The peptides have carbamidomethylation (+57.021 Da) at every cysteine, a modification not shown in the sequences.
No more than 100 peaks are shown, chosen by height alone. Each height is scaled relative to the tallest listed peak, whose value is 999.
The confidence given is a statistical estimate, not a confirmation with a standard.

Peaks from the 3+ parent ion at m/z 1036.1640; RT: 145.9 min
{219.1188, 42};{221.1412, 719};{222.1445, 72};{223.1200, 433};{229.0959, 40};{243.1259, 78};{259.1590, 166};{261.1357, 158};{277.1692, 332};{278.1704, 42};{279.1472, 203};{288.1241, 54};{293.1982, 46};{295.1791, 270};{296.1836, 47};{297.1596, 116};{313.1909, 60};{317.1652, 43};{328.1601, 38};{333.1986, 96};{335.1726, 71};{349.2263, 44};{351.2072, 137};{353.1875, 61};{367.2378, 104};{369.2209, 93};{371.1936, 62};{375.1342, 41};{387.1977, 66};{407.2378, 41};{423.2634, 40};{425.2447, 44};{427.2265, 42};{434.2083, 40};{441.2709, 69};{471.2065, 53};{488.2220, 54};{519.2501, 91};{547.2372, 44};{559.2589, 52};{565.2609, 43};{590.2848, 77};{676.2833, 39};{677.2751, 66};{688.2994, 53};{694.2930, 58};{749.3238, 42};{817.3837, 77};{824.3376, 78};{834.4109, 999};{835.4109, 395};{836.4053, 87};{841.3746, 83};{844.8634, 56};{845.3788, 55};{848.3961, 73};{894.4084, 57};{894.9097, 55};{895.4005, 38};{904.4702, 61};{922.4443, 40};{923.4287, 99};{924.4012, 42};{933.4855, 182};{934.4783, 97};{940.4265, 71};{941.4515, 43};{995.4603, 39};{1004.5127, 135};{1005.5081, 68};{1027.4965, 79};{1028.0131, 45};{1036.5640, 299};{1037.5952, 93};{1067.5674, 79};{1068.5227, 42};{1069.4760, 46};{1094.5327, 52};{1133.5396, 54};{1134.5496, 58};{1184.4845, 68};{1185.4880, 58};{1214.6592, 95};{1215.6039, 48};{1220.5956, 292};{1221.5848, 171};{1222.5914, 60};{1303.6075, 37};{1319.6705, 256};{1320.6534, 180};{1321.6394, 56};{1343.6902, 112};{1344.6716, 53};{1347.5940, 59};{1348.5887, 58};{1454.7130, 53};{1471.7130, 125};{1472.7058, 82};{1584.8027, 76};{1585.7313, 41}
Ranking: {"FANTMEFVEDYLNNVVSEAVPFANEEK": "almost certain"}
Molecular formula: C139H204N32O47S | Mass error: +13.7 ppm | Intensity explained: 38% | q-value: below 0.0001 | Source protein: Inositol 1,4,5-trisphosphate-gated calcium channel ITPR3 (ITPR3, Q14573) | Protein's organism: Homo sapiens | Precursor neutral mass: 3105.470 Da
Peak labels:
219.1188  b2
288.1241  internal-SEA
313.1909  internal-NVV
387.1977  y3-H2O
434.2083  b4
519.2501  y4
547.2372  b5-H2O
559.2589  internal-PFANE
565.2609  b5
590.2848  y5
676.2833  b6-H2O
677.2751  b6-NH3
688.2994  internal-PFANEE
694.2930  b6
817.3837  y7-NH3
824.3376  b7-NH3
834.4109  y7
835.4109  y7 isotope
841.3746  b7
933.4855  y8
940.4265  b8
1004.5127  y9
1005.5081  y9 isotope
1069.4760  b9
1133.5396  y10
1134.5496  y10 isotope
1184.4845  b10
1185.4880  b10 isotope
1220.5956  y11
1319.6705  y12
1347.5940  b11
1348.5887  b11 isotope
1471.7130  y26-NH3^2

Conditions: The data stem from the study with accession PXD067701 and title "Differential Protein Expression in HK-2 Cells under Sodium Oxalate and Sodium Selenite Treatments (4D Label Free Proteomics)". Origin (species): Homo sapiens. Human proximal tubular HK-2 cells were exposed to sodium oxalate (with sodium selenite also studied) to investigate oxalate-induced injury and ferroptosis by label-free proteomics. These runs hold untreated HK-2 cells and sodium oxalate-treated cells, three replicates each. Sample conditions: strain: HK-2; material: cells; treatment: sodium oxalate. The digestion used trypsin. The instrument was Q Exactive, and the fragmentation method was HCD.